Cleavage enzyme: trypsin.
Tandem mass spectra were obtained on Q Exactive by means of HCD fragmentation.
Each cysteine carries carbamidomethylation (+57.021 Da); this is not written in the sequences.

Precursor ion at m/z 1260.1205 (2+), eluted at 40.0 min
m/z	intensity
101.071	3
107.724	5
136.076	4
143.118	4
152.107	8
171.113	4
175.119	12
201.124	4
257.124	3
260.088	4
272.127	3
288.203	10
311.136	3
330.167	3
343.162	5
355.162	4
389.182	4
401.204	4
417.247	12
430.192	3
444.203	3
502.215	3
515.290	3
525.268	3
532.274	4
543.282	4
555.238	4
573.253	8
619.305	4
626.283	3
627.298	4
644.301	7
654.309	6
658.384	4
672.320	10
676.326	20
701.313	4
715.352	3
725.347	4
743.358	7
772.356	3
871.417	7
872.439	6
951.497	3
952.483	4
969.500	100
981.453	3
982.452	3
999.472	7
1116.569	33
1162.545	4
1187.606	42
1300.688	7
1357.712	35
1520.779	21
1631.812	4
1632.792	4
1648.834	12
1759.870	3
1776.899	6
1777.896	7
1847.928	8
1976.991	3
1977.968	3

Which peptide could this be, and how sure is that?
  AVGDSLEAQQYGIAFPK(cr)GSDELR (very strong)

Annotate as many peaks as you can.
| m/z | ion |
|---|---|
| 101.071 | immonium Q |
| 136.076 | immonium Y |
| 143.118 | a2 |
| 171.113 | b2 |
| 175.119 | y1 |
| 201.124 | internal SL |
| 257.124 | internal QQ |
| 260.088 | internal GDS |
| 272.127 | internal VGD |
| 288.203 | y2 |
| 330.167 | internal SLE |
| 343.162 | b4 |
| 401.204 | internal SLEA |
| 417.247 | y3 |
| 430.192 | b5 |
| 525.268 | b6-H2O |
| 532.274 | y4 |
| 543.282 | b6 |
| 619.305 | y5 |
| 654.309 | b7-H2O |
| 672.320 | b7 |
| 676.326 | y6 |
| 725.347 | b8-H2O |
| 743.358 | b8 |
| 871.417 | b9 |
| 951.497 | y8-H2O |
| 952.483 | y8-NH3 |
| 969.500 | y8 |
| 982.452 | b10-NH3 |
| 999.472 | b10 |
| 1116.569 | y9 |
| 1162.545 | b11 |
| 1187.606 | y10 |
| 1300.688 | y11 |
| 1357.712 | y12 |
| 1520.779 | y13 |
| 1631.812 | y14-NH3 |
| 1648.834 | y14 |
| 1759.870 | y15-NH3 |
| 1776.899 | y15 |
| 1777.896 | y15 iso1 |
| 1847.928 | y16 |